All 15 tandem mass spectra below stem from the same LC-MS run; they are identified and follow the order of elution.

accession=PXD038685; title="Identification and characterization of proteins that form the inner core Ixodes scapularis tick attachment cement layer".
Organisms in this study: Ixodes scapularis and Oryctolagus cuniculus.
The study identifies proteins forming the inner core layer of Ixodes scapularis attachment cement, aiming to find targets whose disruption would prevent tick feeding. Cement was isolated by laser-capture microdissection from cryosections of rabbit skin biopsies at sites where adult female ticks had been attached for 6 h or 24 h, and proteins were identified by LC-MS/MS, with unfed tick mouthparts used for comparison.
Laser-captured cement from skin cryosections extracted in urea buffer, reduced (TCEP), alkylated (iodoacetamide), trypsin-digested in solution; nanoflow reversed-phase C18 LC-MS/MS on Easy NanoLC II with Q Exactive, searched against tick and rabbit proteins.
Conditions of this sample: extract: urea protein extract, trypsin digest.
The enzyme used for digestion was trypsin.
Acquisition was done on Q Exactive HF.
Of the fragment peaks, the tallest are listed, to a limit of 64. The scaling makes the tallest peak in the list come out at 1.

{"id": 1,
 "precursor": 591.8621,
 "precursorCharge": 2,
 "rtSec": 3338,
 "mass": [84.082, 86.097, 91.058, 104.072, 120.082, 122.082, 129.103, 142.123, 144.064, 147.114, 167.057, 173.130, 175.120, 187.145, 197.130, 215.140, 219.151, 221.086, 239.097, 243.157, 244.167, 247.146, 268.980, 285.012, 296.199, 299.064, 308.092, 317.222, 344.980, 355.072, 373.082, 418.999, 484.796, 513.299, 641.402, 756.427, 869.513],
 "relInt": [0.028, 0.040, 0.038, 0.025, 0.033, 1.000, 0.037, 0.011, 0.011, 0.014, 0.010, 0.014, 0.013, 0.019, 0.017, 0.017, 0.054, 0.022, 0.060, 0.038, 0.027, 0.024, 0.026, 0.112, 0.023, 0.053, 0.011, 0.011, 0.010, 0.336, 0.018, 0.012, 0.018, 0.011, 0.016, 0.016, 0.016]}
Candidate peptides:
  LTVLDKPTAPK - 90%
Fragment matches: 147.114 = y1; 244.167 = y2; 641.402 = y6; 756.427 = y7; 869.513 = y8; 484.796 = y9(2+); 215.140 = b2; 129.103 = y1-H2O; 197.130 = b2-H2O; 296.199 = b3-H2O; 187.145 = a2; 84.082 = immonium K-NH3; 86.097 = immonium L/I

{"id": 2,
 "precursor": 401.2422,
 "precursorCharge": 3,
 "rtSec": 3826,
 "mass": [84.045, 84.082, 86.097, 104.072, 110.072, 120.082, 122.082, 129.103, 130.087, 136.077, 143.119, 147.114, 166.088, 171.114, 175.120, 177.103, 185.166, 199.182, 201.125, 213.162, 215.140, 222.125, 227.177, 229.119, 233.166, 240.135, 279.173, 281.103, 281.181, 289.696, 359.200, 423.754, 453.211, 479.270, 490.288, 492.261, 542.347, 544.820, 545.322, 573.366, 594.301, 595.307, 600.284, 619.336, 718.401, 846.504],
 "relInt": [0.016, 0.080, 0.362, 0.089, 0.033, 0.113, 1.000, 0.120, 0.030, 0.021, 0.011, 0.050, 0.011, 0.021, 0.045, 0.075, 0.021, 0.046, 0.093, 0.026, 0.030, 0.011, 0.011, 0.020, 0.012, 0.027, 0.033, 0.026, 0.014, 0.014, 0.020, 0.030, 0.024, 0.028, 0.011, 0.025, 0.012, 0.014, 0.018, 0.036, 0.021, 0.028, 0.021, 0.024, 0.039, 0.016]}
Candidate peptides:
  ILEKVEETIK - 99%
Fragment matches: 147.114 = y1; 490.288 = y4; 619.336 = y5; 718.401 = y6; 846.504 = y7; 423.754 = y7(2+); 544.820 = y9(2+); 227.177 = b2; 129.103 = y1-H2O; 130.087 = y1-NH3; 479.270 = y8-H2O(2+); 199.182 = a2; 84.045 = immonium E-H2O; 84.082 = immonium K-NH3; 86.097 = immonium L/I; 545.322 = y9(2+)+i

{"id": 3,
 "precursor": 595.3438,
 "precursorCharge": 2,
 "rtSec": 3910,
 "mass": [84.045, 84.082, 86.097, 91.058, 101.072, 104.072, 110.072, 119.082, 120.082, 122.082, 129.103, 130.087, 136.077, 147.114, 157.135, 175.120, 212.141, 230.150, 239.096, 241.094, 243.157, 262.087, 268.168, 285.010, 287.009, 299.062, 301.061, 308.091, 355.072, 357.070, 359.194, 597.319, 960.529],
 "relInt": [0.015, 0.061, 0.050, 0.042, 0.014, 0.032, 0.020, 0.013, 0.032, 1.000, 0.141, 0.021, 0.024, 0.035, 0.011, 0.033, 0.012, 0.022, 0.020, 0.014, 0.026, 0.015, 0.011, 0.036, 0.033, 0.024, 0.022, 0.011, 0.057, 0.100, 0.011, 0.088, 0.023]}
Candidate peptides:
  TKEELETLVK - 90%
Fragment matches: 147.114 = y1; 960.529 = y8; 230.150 = b2; 359.194 = b3; 129.103 = y1-H2O; 130.087 = y1-NH3; 212.141 = b2-H2O; 84.045 = immonium E-H2O; 84.082 = immonium K-NH3; 86.097 = immonium L/I

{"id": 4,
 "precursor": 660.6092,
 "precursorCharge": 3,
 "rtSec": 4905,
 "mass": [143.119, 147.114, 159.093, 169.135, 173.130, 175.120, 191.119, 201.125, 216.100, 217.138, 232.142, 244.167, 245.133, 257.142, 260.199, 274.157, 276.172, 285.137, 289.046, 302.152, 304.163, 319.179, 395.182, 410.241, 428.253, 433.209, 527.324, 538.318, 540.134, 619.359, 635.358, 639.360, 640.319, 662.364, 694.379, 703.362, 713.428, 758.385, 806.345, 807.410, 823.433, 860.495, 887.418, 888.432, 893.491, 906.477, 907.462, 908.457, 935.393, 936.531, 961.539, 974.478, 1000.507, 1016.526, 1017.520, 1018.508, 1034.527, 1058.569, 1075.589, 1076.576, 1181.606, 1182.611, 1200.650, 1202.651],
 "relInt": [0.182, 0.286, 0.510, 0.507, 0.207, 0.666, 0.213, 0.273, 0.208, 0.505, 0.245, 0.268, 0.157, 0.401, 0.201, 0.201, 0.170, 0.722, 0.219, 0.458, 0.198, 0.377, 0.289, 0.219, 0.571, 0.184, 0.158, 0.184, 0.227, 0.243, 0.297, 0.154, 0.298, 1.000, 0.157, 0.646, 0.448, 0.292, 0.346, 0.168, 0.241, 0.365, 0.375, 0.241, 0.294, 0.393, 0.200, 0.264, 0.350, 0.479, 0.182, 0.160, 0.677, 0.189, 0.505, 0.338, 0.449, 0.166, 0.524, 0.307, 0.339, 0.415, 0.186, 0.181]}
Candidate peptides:
  WADPC[Carbamidomethyl]QTWEC[Carbamidomethyl]NVEER - 90%
Fragment matches: 175.120 = y1; 304.163 = y2; 433.209 = y3; 806.345 = y6; 935.393 = y7; 159.093 = immonium W

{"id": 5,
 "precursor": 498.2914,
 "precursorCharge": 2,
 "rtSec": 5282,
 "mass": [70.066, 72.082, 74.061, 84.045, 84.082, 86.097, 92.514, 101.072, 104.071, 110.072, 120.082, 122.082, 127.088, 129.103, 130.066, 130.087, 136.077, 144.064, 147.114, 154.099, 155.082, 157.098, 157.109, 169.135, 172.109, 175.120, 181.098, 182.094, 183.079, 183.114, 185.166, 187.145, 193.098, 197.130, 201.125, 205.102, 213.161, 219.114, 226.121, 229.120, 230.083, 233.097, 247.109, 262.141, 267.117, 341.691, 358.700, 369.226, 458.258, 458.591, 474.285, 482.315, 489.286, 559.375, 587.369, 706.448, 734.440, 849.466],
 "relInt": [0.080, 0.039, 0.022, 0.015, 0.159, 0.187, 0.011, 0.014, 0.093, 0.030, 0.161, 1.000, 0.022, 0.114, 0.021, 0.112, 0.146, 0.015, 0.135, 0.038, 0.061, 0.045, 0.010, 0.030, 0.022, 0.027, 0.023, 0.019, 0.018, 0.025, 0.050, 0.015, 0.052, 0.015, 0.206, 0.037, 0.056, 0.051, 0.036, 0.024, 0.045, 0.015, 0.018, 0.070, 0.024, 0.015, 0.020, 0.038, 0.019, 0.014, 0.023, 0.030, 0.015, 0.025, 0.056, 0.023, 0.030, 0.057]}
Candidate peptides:
  RIFGLFDK - 95%
Fragment matches: 147.114 = y1; 262.141 = y2; 474.285 = b4; 587.369 = b5; 734.440 = b6; 849.466 = b7; 129.103 = y1-H2O; 130.087 = y1-NH3; 559.375 = a5; 706.448 = a6; 489.286 = parent-H2O(2+); 84.082 = immonium K-NH3; 86.097 = immonium L/I; 120.082 = immonium F

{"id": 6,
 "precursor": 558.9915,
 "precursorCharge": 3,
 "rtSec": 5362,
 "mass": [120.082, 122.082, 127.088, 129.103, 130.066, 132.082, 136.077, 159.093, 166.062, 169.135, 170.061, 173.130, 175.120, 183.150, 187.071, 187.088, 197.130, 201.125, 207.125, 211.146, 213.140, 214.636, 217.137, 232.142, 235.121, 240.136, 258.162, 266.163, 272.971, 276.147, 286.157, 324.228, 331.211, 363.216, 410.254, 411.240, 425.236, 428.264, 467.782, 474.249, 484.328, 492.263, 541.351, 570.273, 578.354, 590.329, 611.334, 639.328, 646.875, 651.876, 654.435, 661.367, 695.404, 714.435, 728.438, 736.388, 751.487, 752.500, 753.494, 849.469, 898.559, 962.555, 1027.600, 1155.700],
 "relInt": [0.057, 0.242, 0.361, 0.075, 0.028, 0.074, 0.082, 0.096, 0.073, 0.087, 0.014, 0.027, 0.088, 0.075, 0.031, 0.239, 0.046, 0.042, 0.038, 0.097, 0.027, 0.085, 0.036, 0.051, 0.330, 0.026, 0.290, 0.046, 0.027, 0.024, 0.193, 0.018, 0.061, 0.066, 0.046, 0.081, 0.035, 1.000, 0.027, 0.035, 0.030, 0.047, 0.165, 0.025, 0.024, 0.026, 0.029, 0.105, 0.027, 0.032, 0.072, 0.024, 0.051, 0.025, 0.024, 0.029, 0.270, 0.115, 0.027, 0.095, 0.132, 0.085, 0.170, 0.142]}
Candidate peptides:
  VWPHKEFPLIPVGR - 99%
Fragment matches: 175.120 = y1; 232.142 = y2; 331.211 = y3; 428.264 = y4; 214.636 = y4(2+); 541.351 = y5; 654.435 = y6; 751.487 = y7; 898.559 = y8; 1027.600 = y9; 1155.700 = y10; 578.354 = y10(2+); 695.404 = y12(2+); 286.157 = b2; 410.254 = y4-H2O; 411.240 = y4-NH3; 258.162 = a2; 169.135 = PV-CO internal; 183.150 = PL-CO internal; 197.130 = PV internal; 207.125 = PH-CO internal; 211.146 = PL internal; 235.121 = PH internal; 266.163 = HK internal; 324.228 = PLI internal; 363.216 = PHK internal; 492.263 = PHKE internal; 639.328 = PHKEF internal; 736.388 = PHKEFP internal; 120.082 = immonium F; 159.093 = immonium W

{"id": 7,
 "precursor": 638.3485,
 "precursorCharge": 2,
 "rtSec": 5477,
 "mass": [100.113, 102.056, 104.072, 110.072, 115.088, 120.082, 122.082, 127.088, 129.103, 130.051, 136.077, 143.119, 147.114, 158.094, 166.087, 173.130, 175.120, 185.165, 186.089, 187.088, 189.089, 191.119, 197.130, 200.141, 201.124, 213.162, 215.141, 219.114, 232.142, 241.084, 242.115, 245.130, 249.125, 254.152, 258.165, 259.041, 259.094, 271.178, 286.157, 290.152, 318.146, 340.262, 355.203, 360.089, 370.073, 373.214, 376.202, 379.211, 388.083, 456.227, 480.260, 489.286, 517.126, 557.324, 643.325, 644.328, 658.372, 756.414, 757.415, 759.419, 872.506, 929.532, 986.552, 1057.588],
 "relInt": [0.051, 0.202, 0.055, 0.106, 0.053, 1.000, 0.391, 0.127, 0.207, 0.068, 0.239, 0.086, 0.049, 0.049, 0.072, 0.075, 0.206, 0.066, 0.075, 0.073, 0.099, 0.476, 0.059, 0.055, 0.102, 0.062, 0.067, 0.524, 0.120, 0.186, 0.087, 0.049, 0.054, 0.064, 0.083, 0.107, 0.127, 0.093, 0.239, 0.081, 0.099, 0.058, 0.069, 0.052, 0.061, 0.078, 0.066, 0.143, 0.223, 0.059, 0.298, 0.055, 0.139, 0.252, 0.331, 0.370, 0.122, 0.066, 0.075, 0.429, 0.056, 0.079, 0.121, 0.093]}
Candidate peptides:
  FAAGGITTPWVR - 99%
Fragment matches: 175.120 = y1; 557.324 = y4; 658.372 = y5; 759.419 = y6; 872.506 = y7; 929.532 = y8; 986.552 = y9; 1057.588 = y10; 219.114 = b2; 290.152 = b3; 158.094 = y1-NH3; 191.119 = a2; 186.089 = AGG internal; 373.214 = GITT internal; 120.082 = immonium F

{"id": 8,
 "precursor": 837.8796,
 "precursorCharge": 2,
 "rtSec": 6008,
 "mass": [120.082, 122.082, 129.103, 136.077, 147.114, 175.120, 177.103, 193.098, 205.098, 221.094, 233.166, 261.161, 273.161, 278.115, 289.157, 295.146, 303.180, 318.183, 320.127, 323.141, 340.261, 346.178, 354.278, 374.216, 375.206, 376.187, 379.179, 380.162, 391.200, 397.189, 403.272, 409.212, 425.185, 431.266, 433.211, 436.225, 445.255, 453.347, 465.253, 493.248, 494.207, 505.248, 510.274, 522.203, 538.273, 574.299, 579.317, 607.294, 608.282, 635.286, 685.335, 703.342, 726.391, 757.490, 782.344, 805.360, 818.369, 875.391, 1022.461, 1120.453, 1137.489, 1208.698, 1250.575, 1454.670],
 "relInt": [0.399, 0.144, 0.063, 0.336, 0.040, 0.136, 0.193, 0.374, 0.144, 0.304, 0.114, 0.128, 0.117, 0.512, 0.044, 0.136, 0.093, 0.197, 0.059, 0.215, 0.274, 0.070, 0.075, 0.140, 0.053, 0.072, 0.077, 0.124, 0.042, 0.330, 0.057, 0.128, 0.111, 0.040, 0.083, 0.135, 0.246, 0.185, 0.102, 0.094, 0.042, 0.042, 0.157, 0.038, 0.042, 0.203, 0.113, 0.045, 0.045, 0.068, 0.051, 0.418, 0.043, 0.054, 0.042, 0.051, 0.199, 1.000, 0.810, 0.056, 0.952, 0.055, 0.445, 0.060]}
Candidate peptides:
  GYGFLDFGDEEAAQR - 99%
Fragment matches: 175.120 = y1; 303.180 = y2; 374.216 = y3; 445.255 = y4; 574.299 = y5; 703.342 = y6; 818.369 = y7; 875.391 = y8; 1022.461 = y9; 1137.489 = y10; 1250.575 = y11; 1454.670 = y13; 221.094 = b2; 278.115 = b3; 425.185 = b4; 538.273 = b5; 685.335 = y6-H2O; 1120.453 = y10-NH3; 635.286 = b6-H2O; 193.098 = a2; 397.189 = a4; 510.274 = a5; 177.103 = GF-CO internal; 205.098 = GF internal; 233.166 = FL-CO internal; 261.161 = FL internal; 318.183 = GFL internal; 320.127 = DFG internal; 376.187 = FLD internal; 433.211 = GFLD internal; 120.082 = immonium F; 136.077 = immonium Y

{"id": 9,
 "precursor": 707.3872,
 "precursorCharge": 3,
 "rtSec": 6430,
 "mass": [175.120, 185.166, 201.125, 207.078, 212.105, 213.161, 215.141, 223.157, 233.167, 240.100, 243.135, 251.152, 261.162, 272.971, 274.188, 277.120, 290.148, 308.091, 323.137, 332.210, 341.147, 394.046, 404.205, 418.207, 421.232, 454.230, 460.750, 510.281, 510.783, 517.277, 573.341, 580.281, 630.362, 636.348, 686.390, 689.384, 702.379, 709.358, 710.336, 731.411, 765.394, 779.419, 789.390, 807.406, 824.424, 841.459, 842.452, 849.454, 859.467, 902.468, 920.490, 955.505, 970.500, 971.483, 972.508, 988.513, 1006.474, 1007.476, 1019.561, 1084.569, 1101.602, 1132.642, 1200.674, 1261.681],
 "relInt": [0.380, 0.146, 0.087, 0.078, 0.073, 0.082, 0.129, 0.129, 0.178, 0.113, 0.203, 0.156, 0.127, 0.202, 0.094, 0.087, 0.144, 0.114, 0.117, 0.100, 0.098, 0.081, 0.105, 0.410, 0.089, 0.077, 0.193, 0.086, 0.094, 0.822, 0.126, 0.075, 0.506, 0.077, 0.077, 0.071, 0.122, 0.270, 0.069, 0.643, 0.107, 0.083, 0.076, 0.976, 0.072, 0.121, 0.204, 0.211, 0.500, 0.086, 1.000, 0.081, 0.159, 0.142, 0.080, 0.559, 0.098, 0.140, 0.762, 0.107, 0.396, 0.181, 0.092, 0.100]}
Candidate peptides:
  HIVQDDVLVIEQTIVQDR - 99%
Fragment matches: 175.120 = y1; 290.148 = y2; 418.207 = y3; 517.277 = y4; 630.362 = y5; 731.411 = y6; 859.467 = y7; 988.513 = y8; 1101.602 = y9; 1200.674 = y10; 251.152 = b2; 807.406 = b7; 404.205 = b7(2+); 920.490 = b8; 460.750 = b8(2+); 1019.561 = b9; 510.281 = b9(2+); 1132.642 = b10; 1261.681 = b11; 841.459 = y7-H2O; 421.232 = y7-H2O(2+); 970.500 = y8-H2O; 971.483 = y8-NH3; 1084.569 = y9-NH3; 332.210 = b3-H2O; 789.390 = b7-H2O; 223.157 = a2; 185.166 = IV-CO internal; 213.161 = IV internal; 215.141 = TI internal; 243.135 = IE internal; 510.783 = b9(2+)+i

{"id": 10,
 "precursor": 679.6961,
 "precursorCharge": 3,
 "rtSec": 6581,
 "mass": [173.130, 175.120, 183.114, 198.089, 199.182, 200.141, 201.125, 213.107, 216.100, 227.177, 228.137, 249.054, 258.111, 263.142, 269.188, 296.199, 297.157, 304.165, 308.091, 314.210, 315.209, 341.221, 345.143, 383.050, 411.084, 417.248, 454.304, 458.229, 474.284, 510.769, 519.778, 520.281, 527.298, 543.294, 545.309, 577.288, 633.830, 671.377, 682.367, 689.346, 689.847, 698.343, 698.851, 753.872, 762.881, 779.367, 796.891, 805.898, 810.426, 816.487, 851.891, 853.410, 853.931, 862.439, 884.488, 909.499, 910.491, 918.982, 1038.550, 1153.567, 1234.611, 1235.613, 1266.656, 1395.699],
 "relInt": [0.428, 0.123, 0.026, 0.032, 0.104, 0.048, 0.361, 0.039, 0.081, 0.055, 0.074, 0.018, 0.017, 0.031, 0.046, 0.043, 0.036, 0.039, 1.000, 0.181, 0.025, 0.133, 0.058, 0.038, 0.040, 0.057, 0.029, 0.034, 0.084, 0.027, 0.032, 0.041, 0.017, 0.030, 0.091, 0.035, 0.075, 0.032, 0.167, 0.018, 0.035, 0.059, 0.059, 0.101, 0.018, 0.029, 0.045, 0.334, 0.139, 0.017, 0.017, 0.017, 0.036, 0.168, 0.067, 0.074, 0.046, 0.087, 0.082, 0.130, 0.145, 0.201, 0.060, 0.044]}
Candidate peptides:
  SLLLSQELDEVQHQLER - 99%
Fragment matches: 175.120 = y1; 304.165 = y2; 417.248 = y3; 545.309 = y4; 682.367 = y5; 810.426 = y6; 909.499 = y7; 1038.550 = y8; 519.778 = y8(2+); 1153.567 = y9; 577.288 = y9(2+); 1266.656 = y10; 633.830 = y10(2+); 1395.699 = y11; 805.898 = y13(2+); 862.439 = y14(2+); 918.982 = y15(2+); 201.125 = b2; 314.210 = b3; 527.298 = y4-H2O; 510.769 = y8-H2O(2+); 689.346 = y11-H2O(2+); 753.872 = y12-NH3(2+); 796.891 = y13-H2O(2+); 853.931 = y14-NH3(2+); 183.114 = b2-H2O; 296.199 = b3-H2O; 173.130 = a2; 198.089 = SQ-H2O internal; 199.182 = LL-CO internal; 200.141 = VQ-CO internal; 216.100 = SQ internal; 227.177 = LL internal; 228.137 = VQ internal; 258.111 = QE internal; 345.143 = SQE internal; 458.229 = LSQE internal; 520.281 = y8(2+)+i

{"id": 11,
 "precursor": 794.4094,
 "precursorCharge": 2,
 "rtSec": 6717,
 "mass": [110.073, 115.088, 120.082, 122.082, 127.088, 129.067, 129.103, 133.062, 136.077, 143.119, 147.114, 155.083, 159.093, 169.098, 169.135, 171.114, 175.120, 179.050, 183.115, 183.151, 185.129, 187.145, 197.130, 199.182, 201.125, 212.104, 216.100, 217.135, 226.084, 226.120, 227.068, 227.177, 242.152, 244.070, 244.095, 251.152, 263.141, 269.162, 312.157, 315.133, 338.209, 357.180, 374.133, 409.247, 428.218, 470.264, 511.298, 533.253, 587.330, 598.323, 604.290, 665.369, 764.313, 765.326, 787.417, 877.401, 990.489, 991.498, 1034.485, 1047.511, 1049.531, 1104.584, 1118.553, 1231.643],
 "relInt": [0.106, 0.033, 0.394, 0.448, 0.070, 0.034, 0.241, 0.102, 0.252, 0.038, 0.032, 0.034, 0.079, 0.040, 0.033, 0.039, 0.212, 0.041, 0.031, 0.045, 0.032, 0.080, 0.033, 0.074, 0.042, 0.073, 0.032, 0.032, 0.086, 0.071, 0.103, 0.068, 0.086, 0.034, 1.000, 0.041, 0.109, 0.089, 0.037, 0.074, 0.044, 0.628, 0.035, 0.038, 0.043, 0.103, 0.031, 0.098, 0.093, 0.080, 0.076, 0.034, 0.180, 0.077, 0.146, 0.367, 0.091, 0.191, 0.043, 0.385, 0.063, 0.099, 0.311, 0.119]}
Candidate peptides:
  DQLLAGIIC[Carbamidomethyl]AGWDR - 99%
Fragment matches: 175.120 = y1; 533.253 = y4; 604.290 = y5; 764.313 = y6; 877.401 = y7; 990.489 = y8; 1047.511 = y9; 1118.553 = y10; 1231.643 = y11; 244.095 = b2; 357.180 = b3; 470.264 = b4; 598.323 = b6; 226.084 = b2-H2O; 227.068 = b2-NH3; 216.100 = a2; 129.067 = AG internal; 143.119 = GI-CO internal; 171.114 = GI internal; 185.129 = LA internal; 199.182 = LL-CO internal; 227.177 = LL internal; 242.152 = QL internal; 159.093 = immonium W

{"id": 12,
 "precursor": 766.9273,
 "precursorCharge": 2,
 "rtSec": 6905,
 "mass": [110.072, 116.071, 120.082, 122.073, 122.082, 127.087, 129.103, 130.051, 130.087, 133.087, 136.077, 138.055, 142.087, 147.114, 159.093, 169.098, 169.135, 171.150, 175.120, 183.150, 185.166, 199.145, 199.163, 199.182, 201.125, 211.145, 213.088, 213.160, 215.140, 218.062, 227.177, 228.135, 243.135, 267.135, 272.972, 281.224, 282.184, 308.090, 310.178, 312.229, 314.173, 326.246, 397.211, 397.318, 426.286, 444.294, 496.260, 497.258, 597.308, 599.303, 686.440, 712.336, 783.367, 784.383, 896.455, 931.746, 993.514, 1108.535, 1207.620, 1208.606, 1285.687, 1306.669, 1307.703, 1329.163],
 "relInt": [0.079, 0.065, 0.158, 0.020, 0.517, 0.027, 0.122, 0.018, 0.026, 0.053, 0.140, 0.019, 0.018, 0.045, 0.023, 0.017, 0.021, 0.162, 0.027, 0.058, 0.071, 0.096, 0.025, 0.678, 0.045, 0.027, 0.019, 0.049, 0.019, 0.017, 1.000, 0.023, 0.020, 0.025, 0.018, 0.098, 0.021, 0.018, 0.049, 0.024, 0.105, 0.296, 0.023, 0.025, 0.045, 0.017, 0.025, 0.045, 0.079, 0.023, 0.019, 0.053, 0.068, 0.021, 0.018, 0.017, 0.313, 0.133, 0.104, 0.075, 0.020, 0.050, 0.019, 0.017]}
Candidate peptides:
  LLVVDPLADTWYK - 99%
Fragment matches: 147.114 = y1; 310.178 = y2; 496.260 = y3; 597.308 = y4; 712.336 = y5; 783.367 = y6; 896.455 = y7; 993.514 = y8; 497.258 = y8(2+); 1108.535 = y9; 1207.620 = y10; 1306.669 = y11; 227.177 = b2; 326.246 = b3; 129.103 = y1-H2O; 130.087 = y1-NH3; 199.182 = a2; 171.150 = VV-CO internal; 183.150 = PL-CO internal; 185.166 = LV-CO internal; 199.145 = VV internal; 211.145 = PL internal; 213.088 = DP internal; 213.160 = LV internal; 282.184 = PLA internal; 312.229 = LVV internal; 314.173 = VVD internal; 397.211 = DPLA internal; 136.077 = immonium Y; 159.093 = immonium W

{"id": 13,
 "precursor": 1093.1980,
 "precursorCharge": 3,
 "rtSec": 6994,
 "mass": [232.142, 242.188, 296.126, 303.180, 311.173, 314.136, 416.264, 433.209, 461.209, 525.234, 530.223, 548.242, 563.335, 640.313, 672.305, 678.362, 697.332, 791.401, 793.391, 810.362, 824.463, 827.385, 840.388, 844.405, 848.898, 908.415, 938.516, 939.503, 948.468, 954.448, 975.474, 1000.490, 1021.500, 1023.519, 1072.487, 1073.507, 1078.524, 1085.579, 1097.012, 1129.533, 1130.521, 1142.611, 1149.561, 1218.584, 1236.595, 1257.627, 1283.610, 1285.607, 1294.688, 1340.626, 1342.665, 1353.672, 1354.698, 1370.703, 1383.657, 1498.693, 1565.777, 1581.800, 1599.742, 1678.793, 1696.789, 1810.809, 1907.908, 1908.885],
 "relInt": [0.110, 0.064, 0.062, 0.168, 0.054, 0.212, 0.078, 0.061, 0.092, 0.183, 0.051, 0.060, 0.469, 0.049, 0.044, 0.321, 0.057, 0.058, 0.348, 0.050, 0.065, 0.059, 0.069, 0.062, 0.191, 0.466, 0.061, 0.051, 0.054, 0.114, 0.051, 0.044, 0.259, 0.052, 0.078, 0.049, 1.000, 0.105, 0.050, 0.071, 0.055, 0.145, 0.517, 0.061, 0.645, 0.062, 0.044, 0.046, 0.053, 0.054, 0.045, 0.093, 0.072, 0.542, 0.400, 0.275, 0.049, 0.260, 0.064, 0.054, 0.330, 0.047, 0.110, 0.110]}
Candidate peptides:
  LKGPPPSFNFGPMPNPTDFSAGLDDDFLAGR - 99%
Fragment matches: 232.142 = y2; 303.180 = y3; 416.264 = y4; 563.335 = y5; 678.362 = y6; 793.391 = y7; 908.415 = y8; 1021.500 = y9; 1078.524 = y10; 1149.561 = y11; 1236.595 = y12; 1383.657 = y13; 1498.693 = y14; 1599.742 = y15; 1696.789 = y16; 848.898 = y16(2+); 1907.908 = y18; 954.448 = y18(2+); 1097.012 = y21(2+); 242.188 = b2; 824.463 = b8; 938.516 = b9; 1085.579 = b10; 1142.611 = b11; 1370.703 = b13; 1581.800 = b15; 791.401 = b15(2+); 1218.584 = y12-H2O; 1678.793 = y16-H2O; 840.388 = y16-NH3(2+); 1353.672 = b13-NH3; 296.126 = PTD-H2O internal; 314.136 = PTD internal; 461.209 = PTDF internal; 525.234 = PNPTD internal; 548.242 = PTDFS internal; 640.313 = PPPSFN internal; 672.305 = PNPTDF internal

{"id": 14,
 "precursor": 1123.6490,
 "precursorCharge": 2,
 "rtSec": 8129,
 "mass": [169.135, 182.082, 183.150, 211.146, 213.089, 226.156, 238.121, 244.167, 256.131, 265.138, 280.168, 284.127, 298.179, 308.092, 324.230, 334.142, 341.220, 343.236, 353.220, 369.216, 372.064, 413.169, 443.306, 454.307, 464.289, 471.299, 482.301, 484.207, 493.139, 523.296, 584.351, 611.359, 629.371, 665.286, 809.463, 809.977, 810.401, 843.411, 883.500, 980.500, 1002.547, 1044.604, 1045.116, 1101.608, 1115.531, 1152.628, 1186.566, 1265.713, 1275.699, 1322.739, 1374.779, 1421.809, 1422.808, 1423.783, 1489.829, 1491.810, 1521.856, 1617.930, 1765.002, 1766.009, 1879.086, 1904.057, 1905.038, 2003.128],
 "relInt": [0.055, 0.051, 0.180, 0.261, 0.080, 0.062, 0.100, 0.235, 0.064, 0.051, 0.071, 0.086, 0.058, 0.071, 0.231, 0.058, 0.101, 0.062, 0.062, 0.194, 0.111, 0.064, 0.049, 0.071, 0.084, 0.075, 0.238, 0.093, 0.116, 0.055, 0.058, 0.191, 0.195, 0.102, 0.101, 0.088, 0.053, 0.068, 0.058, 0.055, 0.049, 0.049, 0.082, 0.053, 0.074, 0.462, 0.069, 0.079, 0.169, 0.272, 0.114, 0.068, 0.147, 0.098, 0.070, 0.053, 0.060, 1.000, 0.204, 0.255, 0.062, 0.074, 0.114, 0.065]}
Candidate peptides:
  ASPLLFPVVGIPFFRFDVPK - 99%
Fragment matches: 244.167 = y2; 343.236 = y3; 1152.628 = y9; 1265.713 = y10; 1322.739 = y11; 1421.809 = y12; 1617.930 = y14; 809.463 = y14(2+); 1765.002 = y15; 1044.604 = y18(2+); 256.131 = b3; 369.216 = b4; 482.301 = b5; 629.371 = b6; 1904.057 = b17; 2003.128 = b18; 226.156 = y2-H2O; 238.121 = b3-H2O; 464.289 = b5-H2O; 611.359 = b6-H2O; 341.220 = a4; 454.307 = a5; 183.150 = PL-CO internal; 211.146 = PL internal; 280.168 = SPL-H2O internal; 298.179 = SPL internal; 324.230 = PLL internal; 353.220 = PVVG internal; 471.299 = PLLF internal; 810.401 = PFFRFD internal; 1766.009 = y15+i

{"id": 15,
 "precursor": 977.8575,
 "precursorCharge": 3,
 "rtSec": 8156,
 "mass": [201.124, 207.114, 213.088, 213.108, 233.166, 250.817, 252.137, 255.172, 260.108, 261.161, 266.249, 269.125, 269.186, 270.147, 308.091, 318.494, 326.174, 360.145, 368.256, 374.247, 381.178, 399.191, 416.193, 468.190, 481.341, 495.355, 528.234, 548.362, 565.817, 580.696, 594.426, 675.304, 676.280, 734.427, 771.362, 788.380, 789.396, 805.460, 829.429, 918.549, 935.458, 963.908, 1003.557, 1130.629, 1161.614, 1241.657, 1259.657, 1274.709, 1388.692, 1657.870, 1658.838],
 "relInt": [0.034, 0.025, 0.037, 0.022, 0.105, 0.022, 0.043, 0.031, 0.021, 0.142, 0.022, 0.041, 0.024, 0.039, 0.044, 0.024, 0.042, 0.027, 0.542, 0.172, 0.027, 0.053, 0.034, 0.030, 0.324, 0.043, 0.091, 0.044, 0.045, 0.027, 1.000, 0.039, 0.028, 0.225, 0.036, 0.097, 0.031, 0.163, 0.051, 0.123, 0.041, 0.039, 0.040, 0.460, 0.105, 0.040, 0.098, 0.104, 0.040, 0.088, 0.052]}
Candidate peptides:
  FLLLPGNFC[Carbamidomethyl]VIPATEEPDLAGEFLLR - 90%
Fragment matches: 548.362 = y4; 734.427 = y6; 805.460 = y7; 918.549 = y8; 1130.629 = y10; 565.817 = y10(2+); 1259.657 = y11; 1388.692 = y12; 1657.870 = y15; 829.429 = y15(2+); 261.161 = b2; 374.247 = b3; 1161.614 = b10; 1274.709 = b11; 1241.657 = y11-H2O; 233.166 = a2; 252.137 = PAT-H2O internal; 269.125 = PGN internal; 270.147 = PAT internal; 326.174 = PDL internal; 360.145 = TEE internal; 399.191 = PATE internal; 416.193 = PGNF internal; 528.234 = PATEE internal